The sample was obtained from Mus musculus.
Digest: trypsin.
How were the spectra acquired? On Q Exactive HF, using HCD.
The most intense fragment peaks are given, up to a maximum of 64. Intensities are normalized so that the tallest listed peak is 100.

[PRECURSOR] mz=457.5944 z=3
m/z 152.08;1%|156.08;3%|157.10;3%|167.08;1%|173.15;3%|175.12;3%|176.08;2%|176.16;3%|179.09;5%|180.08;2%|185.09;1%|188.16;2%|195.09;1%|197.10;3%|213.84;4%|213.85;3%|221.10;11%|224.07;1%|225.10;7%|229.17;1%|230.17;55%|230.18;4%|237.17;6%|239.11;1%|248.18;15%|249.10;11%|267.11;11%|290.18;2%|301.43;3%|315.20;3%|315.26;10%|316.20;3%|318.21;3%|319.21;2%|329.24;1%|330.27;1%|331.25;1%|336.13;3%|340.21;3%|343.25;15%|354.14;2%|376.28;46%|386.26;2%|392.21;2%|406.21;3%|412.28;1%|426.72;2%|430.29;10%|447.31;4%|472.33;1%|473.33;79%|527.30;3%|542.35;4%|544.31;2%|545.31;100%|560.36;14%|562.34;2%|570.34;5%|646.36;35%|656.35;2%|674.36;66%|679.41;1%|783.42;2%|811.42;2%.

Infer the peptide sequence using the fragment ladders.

Neutral mass 1369.761 Da (precursor m/z 457.5944, 3+).

Starting from water plus a proton (19.018), the y series reads from the C-terminus:
y1 376.28: +357.26 = K(+229.16)
y2 473.33: +97.05 = P
y3 560.36: +87.03 = S
The whole peptide (MH+) lies 810.41 above the last y ion, matching a stretch that the mass alone does not identify

b ions read from the N-terminal end; the starting point is a proton (1.007):
b1 343.25: +342.24 = L/I with the terminal +229.16
b2 430.29: +87.04 = S
b3 545.31: +115.02 = a gap consistent with D
b4 674.36: +129.05 = E
b5 811.42: +137.06 = H
MH+ - H2O - last b ion: 541.34 = a stretch that the mass alone does not identify

Result: [TMT6plex]-LS(115.02 Da)EHSPK[TMT6plex], incomplete where a mass is shown. L is written for L/I.

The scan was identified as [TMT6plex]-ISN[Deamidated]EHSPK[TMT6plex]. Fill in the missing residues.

N[Deamidated] accounts for the 115.02 gap (calc. 115.027).
Total: 1369.761 Da calculated, 1369.761 Da from the precursor.

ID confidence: 0.99
Annotated peaks: 157.10 (internal-SP-CO); 167.08 (internal-SP-H2O); 185.09 (internal-SP); 197.10 (internal-HS-CO); 225.10 (internal-HS); 230.17 (cleaved tag); 237.17 (y2++); 239.11 (internal-EH-CO); 249.10 (internal-EH-H2O); 267.11 (internal-EH); 315.26 (a1); 336.13 (internal-EHS-H2O); 340.21 (y4-H2O++); 343.25 (b1); 354.14 (internal-EHS); 376.28 (y1); 406.21 (b5++); 412.28 (b2-H2O); 430.29 (b2); 473.33 (y2); 527.30 (b3-H2O); 542.35 (y3-H2O); 545.31 (b3); 560.36 (y3); 646.36 (a4); 656.35 (b4-H2O); 674.36 (b4); 679.41 (y4-H2O); 783.42 (a5); 811.42 (b5)